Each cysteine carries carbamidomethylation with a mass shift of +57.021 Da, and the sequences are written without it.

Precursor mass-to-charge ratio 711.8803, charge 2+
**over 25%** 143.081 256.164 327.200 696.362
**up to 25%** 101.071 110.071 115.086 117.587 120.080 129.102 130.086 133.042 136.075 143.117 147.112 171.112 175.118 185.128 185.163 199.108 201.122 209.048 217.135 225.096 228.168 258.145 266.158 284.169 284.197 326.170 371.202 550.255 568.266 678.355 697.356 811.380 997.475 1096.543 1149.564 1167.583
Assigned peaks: y1+ = 147.112; y2+ = 284.169; y3+ = 371.202; y6+ = 696.362; y7+ = 811.380; y9+ = 997.475; y10+ = 1096.543; y11+ = 1167.583; b1+ = 143.081; b2+ = 256.164; b3+ = 327.200; y1-H2O+ = 129.102; y1-NH3+ = 130.086; y2-H2O+ = 266.158; y6-H2O+ = 678.355; y11-H2O+ = 1149.564; a1+ = 115.086; a2+ = 228.168; int. AV-CO = 143.117; int. AV = 171.112; int. IA = 185.128; int. SH = 225.096; int. IAV = 284.197; int. DPL = 326.170; int. PLDSH = 550.255; imm. H = 110.071
Sequences that fit:
1) [Carbamyl]-VIAVSVDPLDSHK | fairly confident
PTMs: carbamylation on the N-terminus; Chemical formula: C62H103N17O21; Theoretical neutral mass: 1421.7514 Da; Bonds covered: 9 of 12; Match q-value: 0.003; Protein: Peroxiredoxin (bcp3, A0A0K2GCR5); Species: Nitrospira moscoviensis; Precursor neutral mass: 1421.746 Da

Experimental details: organism=Nitrospira moscoviensis. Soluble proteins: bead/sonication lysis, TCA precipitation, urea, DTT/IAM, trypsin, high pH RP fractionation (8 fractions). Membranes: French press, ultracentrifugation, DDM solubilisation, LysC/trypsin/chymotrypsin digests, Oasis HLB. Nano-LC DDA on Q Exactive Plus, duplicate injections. Sample conditions: run type: fraction series; strain: M-1; genome: NZ_CP011801.1; material: cells; medium: NOB mineral salts medium with nitrite; setting: membrane bioreactor, steady state; extract: soluble protein fraction, high pH reversed-phase fractionated; fraction: high pH fraction 4. Digestion protease: trypsin.